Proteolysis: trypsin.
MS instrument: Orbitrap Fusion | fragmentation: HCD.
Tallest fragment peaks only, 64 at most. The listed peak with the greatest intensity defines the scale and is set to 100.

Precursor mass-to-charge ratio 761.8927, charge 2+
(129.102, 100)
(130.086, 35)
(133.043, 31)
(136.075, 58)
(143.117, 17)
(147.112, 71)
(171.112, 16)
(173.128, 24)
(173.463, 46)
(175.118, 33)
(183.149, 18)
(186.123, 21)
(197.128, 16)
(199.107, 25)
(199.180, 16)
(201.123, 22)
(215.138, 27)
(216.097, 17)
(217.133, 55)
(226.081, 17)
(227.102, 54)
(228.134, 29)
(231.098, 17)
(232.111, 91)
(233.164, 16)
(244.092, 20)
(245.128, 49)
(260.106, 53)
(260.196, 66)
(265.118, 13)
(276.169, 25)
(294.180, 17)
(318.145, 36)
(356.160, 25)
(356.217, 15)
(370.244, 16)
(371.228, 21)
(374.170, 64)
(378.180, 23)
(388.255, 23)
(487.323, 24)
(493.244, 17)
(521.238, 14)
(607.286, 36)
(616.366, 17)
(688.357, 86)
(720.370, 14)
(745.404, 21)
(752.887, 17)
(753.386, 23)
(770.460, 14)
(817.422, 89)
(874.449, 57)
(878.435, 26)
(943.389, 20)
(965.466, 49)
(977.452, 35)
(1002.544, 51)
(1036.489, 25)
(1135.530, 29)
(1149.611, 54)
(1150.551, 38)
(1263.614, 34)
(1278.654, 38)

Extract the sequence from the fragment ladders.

Precursor: m/z 761.8927; charge: 2+; neutral mass: 1521.771 Da.

In the y series, reading runs from the C-terminus and begins at water plus a proton (19.018):
y1 147.112: +128.094 = K
y2 260.196: +113.084 = L/I
y3 388.255: +128.059 = Q
y4 487.323: +99.068 = V
y5 616.366: +129.043 = E
y6 745.404: +129.038 = E
y7 874.449: +129.045 = E
y8 1002.544: +128.095 = K
y9 1149.611: +147.067 = F
y10 1278.654: +129.043 = E
The gap from the last y ion to the whole peptide (MH+) is 244.12, which corresponds to perhaps F + P, or L/I + M (order unknown)

b series (read from the N-terminus; start 1.007, a proton):
b2 245.128: +244.121 = perhaps F + P, or L/I + M (order unknown)
b3 374.170: +129.042 = E
b4 521.238: +147.068 = F
b? 1135.530: +614.292 = a gap, left open
Last b ion to whole peptide (MH+, less water): 369.24 = a gap, left open

Putting the steps together: [244.121]EFKEEEVQLK. This is not a full sequence. L is written for L/I.

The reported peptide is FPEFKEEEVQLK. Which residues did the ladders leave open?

FP accounts for the 244.121 gap (calc. 244.121).
Calculated mass 1521.772 Da; observed 1521.771 Da.

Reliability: 0.99
Annotated peaks: {"y1-H2O": 129.102, "y1-NH3": 130.086, "y1": 147.112, "int. PE-CO": 199.107, "a2": 217.133, "int. PE": 227.102, "int. VQ": 228.134, "b2": 245.128, "y2": 260.196, "int. FK": 276.169, "b3-H2O": 356.160, "y3-H2O": 370.244, "y3-NH3": 371.228, "b3": 374.170, "y3": 388.255, "y4": 487.323, "a4": 493.244, "b4": 521.238, "y5": 616.366, "y11^2": 688.357, "y6": 745.404, "precursor-H2O^2": 752.887, "precursor-H2O^2 M+1": 753.386, "y7": 874.449, "y8": 1002.544, "b9": 1135.530, "y9": 1149.611, "y10": 1278.654}